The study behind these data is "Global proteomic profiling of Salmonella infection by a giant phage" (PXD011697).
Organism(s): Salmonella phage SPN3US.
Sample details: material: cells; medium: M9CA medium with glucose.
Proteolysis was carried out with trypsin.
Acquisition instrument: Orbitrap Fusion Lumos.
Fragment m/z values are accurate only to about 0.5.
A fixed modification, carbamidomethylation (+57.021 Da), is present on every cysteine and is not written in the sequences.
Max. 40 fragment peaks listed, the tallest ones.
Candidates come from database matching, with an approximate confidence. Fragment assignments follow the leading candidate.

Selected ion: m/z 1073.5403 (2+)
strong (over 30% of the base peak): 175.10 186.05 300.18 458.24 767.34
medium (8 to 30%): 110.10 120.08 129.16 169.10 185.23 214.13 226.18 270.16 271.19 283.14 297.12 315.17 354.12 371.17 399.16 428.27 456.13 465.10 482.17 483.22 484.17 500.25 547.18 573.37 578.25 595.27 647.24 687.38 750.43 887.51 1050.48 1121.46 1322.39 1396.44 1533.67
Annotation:
ion	m/z
y1	175.10
y4	458.24
y5	573.37
y6	687.38
y8	887.51
y9	1050.48
y10	1121.46
y12	1396.44
y13	1533.67
y13(2+)	767.34
b2	186.05
b3	300.18
b4	399.16
b5	500.25
b7	750.43
y2-H2O	270.16
y2-NH3	271.19
b2-NH3	169.10
b3-NH3	283.14
b5-H2O	482.17
b6-H2O	595.27
a4	371.17
immonium H	110.10
Suggested sequence: GQNVTIHGW(+31.99)AYSINDGLLR (fairly confident, 90%)
Monoisotopic mass: 2145.0603 Da | Precursor error: +2.7 ppm | Bonds covered: 13 of 18 | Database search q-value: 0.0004 | Measured neutral mass: 2145.066 Da | Residues whose order the peaks leave open: G1-Q2, G8-W9, S12-I13, G16-L18